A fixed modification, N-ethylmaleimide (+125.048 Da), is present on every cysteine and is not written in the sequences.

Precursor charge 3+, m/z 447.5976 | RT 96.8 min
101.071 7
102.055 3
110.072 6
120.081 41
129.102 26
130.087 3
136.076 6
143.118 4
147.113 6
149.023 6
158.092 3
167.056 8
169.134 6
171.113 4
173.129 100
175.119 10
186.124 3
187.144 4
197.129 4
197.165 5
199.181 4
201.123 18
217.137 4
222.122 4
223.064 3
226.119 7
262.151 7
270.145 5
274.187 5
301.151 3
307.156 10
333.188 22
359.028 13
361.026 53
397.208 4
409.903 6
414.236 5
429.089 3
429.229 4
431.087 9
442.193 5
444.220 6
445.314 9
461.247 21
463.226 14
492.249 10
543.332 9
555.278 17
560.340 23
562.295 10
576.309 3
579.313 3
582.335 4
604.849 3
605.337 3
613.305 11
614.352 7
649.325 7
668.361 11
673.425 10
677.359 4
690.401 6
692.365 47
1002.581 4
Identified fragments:
y1	147.113
y4	445.314
y5	560.340
y6	673.425
y9	1002.581
y11^2+	614.352
y11^3+	409.903
b5	555.278
b6	668.361
y1-H2O	129.102
y1-NH3	130.087
immonium Q	101.071
immonium E	102.055
Rank 1: LPQSEIIDGKIK
P(correct): 90%
Next best: none
Mods: none
Formula: C60H105N15O19
Calculated mass: 1339.7711 Da
Precursor mass error: -0.1 ppm
Cleavages seen: 7 of 11
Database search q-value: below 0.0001
Protein: GH16847p (Tbc1d8-9, Q9VP46)
Protein positions: 290-301
Species: Drosophila melanogaster
Neutral mass: 1339.771 Da
Probable co-eluting peptide: KILMGFSTQASR (3+), giving y1 175.119, y2 262.151, y3 333.188, y4 461.247, b5 543.332, y5 562.295, y6 649.325, b6 690.401

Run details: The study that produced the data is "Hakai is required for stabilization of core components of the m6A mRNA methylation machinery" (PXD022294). Sampled organism(s): Drosophila melanogaster. Conditions of this sample: strain: S2R+; material: cells; genotype: control knockdown (lacZ dsRNA). Proteins were cut into peptides with trypsin. Which instrument and fragmentation? Q Exactive Plus and HCD.